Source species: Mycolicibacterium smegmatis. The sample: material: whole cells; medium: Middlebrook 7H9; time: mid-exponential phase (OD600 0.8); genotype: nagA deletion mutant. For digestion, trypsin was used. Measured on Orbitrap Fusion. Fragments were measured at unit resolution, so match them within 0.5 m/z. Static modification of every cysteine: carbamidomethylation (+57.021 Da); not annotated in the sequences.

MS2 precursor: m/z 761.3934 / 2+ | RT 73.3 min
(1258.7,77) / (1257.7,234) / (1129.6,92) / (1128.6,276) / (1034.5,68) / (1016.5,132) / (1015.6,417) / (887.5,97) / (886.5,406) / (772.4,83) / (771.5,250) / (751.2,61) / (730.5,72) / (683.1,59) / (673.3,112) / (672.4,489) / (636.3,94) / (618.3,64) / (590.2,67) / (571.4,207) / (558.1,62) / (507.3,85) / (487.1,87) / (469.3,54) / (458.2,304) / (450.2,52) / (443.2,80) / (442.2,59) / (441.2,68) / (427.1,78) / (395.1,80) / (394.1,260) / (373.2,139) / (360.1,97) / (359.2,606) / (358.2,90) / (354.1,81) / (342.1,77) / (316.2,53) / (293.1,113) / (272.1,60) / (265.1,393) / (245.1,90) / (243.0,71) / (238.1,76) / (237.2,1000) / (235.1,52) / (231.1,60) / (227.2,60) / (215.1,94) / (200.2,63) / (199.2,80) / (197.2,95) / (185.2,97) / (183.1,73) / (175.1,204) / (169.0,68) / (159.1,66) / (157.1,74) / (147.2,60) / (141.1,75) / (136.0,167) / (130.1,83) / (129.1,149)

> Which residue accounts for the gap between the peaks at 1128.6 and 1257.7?
A residue mass of 129.0, that of glutamate (E), matches the observed gap of 129.1.

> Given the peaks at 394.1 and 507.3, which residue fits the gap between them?
Gap: 113.2 | Match: leucine or isoleucine (L/I) | Residue mass: 113.1

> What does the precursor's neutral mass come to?
Multiplying (m/z − 1.00728) by 2 gives a neutral mass of 1520.772 Da.

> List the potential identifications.
TYELEDVTIVPSR (prob. 0.99)

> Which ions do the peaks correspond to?
a2	237.2
y3	359.2
y6	672.4
y9	1015.6
y8	886.5
b2	265.1
y4	458.2
y10	1128.6
b3	394.1
y7	771.5
y11	1257.7
y5	571.4
y1	175.1
Imm-Y	136.0
y9 isotope	1016.5
y6 isotope	673.3
y3 isotope	360.1
y8 isotope	887.5
b5	636.3
y10 isotope	1129.6
y2-NH3	245.1
b4	507.3
y7 isotope	772.4
b3 isotope	395.1
y11 isotope	1258.7
y3-NH3	342.1
y1-H2O	157.1
y4-NH3	441.2
b5-H2O	618.3
b6	751.2

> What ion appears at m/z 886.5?
It is y8 at m/z 886.5: the last 8 residues (DVTIVPSR), charge 1+.

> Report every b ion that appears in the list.
b2, b3, b4, b5 and b6.

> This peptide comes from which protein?
Uncharacterized oxidoreductase MSMEG_1603/MSMEI_1564 (MSMEG_1603, A0QSU4), residues 13 to 25.

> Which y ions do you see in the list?
y1, y3, y4, y5, y6, y7, y8, y9, y10 and y11.